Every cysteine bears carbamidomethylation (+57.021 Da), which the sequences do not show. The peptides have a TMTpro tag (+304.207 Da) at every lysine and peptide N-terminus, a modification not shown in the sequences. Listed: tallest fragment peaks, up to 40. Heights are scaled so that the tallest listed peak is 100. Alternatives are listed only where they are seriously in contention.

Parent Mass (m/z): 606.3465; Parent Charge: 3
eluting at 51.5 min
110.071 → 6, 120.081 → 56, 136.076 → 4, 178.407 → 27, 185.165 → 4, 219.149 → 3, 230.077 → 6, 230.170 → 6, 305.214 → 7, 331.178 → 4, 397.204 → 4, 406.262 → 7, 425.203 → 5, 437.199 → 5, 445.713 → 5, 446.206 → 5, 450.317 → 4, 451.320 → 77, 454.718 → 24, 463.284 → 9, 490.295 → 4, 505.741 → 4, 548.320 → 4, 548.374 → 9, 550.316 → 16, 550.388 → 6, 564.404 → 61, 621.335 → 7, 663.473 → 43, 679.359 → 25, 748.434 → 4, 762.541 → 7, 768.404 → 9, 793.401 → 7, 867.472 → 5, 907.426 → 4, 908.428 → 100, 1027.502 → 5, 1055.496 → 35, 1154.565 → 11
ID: TGSENDFVVLK
Match confidence: 0.99
PTMs: only the fixed ones; Formula: C69[13C]14H135N15[15N]4O25; Error: -2.8 ppm; Cleavages seen: 10 of 10; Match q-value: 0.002; Protein: Keratin, type II cytoskeletal 1b (KRT77, Q7Z794); Position in protein: 262-272; Protein's organism: Homo sapiens; Precursor neutral mass: 1816.018 Da; Residues the ladder does not order: none
Peak annotations: imm F 120.081, int(ND) 230.077, cleaved tag 305.214, b1+ 406.262, y1+ 451.320, b2+ 463.284, b3+ 550.316, y2+ 564.404, y3+ 663.473, b4+ 679.359, y4+ 762.541, b5+ 793.401, b6+ 908.428, a7+ 1027.502, b7+ 1055.496, b8+ 1154.565

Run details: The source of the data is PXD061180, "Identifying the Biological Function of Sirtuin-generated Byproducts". The sample under study is from Homo sapiens. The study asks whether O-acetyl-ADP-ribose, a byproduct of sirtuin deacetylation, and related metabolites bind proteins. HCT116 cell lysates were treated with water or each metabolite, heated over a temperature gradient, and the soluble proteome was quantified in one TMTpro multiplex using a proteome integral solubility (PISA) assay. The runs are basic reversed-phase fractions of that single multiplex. Sample details: strain: HCT116; material: cell lysate; extract: soluble fraction after 48-58 °C heat gradient; multiplexed treatments: water control, O-acetyl-ADP-ribose, ADP-ribose, nicotinamide, NAD, AMP (1 mM each). Digestion enzyme: trypsin. The spectra come from Orbitrap Fusion Lumos, and fragmentation was by HCD.